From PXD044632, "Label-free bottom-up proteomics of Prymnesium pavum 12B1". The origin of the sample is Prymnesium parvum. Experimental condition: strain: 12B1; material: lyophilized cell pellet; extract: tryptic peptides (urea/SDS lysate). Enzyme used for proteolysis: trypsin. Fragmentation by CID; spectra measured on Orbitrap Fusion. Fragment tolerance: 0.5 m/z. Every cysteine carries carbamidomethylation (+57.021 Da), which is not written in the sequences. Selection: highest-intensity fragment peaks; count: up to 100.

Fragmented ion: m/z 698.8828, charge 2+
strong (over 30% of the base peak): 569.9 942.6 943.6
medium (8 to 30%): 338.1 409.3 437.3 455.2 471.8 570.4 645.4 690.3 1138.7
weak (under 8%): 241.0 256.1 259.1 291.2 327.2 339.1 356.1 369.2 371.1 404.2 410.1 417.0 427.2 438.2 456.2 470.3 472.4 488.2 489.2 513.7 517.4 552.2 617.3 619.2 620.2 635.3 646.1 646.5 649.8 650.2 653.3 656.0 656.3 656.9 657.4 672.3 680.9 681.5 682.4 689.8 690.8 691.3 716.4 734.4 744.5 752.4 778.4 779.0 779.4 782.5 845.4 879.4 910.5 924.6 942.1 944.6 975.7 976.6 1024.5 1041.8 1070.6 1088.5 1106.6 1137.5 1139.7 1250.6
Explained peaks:
mz,ion
259.1,b2
291.2,y3
338.1,b3-H2O
404.2,y4
427.2,a4
437.3,b4-H2O
455.2,b4
456.2,b4 13C
471.8,y9²⁺
569.9,y11²⁺
645.4,y6
689.8,precursor-H2O²⁺
734.4,b7-H2O
744.5,y7
845.4,y8
924.6,y9-H2O
942.6,y9
943.6,y9 13C
1106.6,b10
1138.7,y11
1139.7,y11 13C
Best hit: EEPVPTVQIIGSK
How sure: 99%
Modifications: none
Calculated monoisotopic mass: 1395.7609 Da
Precursor error: -7.1 ppm
Intensity explained: 65%
Backbone bonds with an ion: 7 of 12
Protein match: ATP synthase subunit gamma (AB1Y20_003117, A0AB34JB12)
Measured neutral mass: 1395.751 Da